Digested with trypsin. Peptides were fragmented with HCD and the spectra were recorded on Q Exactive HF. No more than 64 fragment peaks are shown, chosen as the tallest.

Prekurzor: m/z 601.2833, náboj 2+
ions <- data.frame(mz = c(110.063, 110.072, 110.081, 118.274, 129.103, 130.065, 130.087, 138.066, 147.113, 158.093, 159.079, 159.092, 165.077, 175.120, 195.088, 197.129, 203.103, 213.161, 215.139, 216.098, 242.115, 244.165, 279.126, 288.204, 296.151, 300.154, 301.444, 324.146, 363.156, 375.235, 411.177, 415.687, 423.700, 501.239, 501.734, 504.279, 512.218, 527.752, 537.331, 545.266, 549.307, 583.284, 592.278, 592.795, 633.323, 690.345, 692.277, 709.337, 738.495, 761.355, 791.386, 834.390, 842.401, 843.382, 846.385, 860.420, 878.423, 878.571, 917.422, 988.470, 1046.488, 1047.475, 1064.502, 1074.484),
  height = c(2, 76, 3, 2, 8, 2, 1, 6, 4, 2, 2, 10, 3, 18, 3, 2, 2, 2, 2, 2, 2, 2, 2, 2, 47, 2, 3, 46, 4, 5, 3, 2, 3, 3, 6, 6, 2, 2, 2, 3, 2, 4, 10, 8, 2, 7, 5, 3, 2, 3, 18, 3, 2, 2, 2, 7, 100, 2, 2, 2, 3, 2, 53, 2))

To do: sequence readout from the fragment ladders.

The precursor ion at m/z 601.2833 carries charge 2+, so its neutral mass is 1200.552 Da.

y series, read from the C-terminus, starting from water plus a proton (19.018):
y1 175.120: +156.102 = R
y3 375.235: +200.115 = a gap (could be L/I + S, or T + V, in either order)
y4 504.279: +129.044 = E
y5 633.323: +129.044 = E
y6 690.345: +57.022 = G
y7 791.386: +101.041 = T
y8 878.423: +87.037 = S
y9 1064.502: +186.079 = W
Mass difference, last y ion to MH+: 137.06 = H

b ions read from the N-terminal end; the starting point is a proton (1.007):
b2 324.146: +323.139 = a gap (could be H + W, in either order)
b3 411.177: +87.031 = S

Sequence with mass gaps: HWSTGEE<gap 200.115>R.

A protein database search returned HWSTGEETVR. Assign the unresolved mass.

The gap of 200.115 is TV, calculated 200.116.
Total: 1200.552 Da calculated, 1200.552 Da from the precursor.

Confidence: 99%
Fragment annotation:
110.072 → H immonium
158.093 → y1-17
159.092 → W immonium
175.120 → y1
296.151 → a2
324.146 → b2
375.235 → y3
411.177 → b3
504.279 → y4
592.278 → parent-18(2+)
633.323 → y5
690.345 → y6
791.386 → y7
860.420 → y8-18
878.423 → y8
1046.488 → y9-18
1047.475 → y9-17
1064.502 → y9